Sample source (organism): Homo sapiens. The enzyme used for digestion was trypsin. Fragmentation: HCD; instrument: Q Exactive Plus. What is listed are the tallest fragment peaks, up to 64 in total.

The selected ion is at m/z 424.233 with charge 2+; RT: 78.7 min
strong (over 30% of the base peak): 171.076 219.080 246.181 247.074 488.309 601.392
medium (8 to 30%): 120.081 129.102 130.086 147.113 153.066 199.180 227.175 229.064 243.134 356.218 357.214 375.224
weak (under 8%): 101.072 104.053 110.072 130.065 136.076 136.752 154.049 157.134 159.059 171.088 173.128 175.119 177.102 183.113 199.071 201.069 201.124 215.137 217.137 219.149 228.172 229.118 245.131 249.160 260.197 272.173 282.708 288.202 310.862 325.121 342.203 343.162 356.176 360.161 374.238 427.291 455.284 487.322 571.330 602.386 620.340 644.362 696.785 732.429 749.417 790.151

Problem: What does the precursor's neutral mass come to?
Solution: Applying (m/z − 1.00728) × 2 yields 846.451 Da.

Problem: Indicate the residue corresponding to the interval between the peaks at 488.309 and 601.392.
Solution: They sit 113.083 apart, and that matches leucine or isoleucine (L/I) (residue mass 113.084).

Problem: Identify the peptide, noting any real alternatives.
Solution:
  DMLLEVK - 0.99

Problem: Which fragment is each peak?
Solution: imm(M) = 104.05, y(1)-H2O = 129.10, y(1)-NH3 = 130.09, y(1) = 147.11, internal LL-CO = 199.18, internal EV-CO = 201.12, internal LE-CO = 215.14, internal ML-CO = 217.14, a(2) = 219.08, internal LL = 227.18, y(2)-H2O = 228.17, b(2)-H2O = 229.06, internal EV = 229.12, internal LE = 243.13, internal ML = 245.13, y(2) = 246.18, b(2) = 247.07, internal LEV = 342.20, internal LLE = 356.22, y(3)-H2O = 357.21, b(3) = 360.16, y(3) = 375.22, internal LLEV = 455.28, y(4) = 488.31, y(5) = 601.39, y(6) = 732.43

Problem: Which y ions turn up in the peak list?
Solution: y1, y2, y3, y4, y5 and y6.

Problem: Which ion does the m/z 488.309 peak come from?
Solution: m/z: 488.309 | Ion: y(4) | Description: the last 4 residues (LEVK), charge 1+

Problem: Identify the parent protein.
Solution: Hexokinase-1 (HK1, P19367), residues 482 to 488.

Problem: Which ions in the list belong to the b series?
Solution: b2 and b3.